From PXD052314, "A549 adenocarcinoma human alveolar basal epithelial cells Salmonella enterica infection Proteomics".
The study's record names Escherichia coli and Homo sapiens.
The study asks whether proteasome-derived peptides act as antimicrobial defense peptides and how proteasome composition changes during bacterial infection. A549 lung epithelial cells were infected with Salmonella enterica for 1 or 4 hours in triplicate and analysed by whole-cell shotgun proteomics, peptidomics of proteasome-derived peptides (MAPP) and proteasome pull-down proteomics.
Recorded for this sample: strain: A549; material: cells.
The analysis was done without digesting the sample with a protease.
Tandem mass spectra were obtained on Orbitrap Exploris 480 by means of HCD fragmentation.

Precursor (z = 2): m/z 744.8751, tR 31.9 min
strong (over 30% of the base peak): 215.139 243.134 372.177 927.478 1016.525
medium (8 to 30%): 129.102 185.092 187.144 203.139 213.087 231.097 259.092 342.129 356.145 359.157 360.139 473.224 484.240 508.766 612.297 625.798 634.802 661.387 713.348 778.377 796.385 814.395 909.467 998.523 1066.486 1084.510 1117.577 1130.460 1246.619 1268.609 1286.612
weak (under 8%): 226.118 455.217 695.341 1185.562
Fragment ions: 203.139 y_2 | 661.387 y_6 | 1016.525 y_9 | 508.766 y_9^2 | 1117.577 y_10 | 1246.619 y_11 | 243.134 b_2 | 372.177 b_3 | 473.224 b_4 | 1084.510 b_9 | 1185.562 b_10 | 1286.612 b_11 | 998.523 y_9-H2O | 455.217 b_4-H2O | 1268.609 b_11-H2O | 634.802 b_11-H2O^2 | 215.139 a_2 | 213.087 internal ET-H2O | 231.097 internal ET | 259.092 internal EE | 342.129 internal EET-H2O | 356.145 internal PEE | 360.139 internal EET | 484.240 internal PEEK | 612.297 internal PEEKQ | 713.348 internal PEEKQT
Likeliest peptide: LEETPEEKQTTIA
Confidence in the match: 0.99
Error: +0.1 ppm
Share of listed intensity explained: 73%
Bonds covered: 7 of 12
Residues the ladder does not order: L1-E2, P5-E7, K8-Q9, I12-A13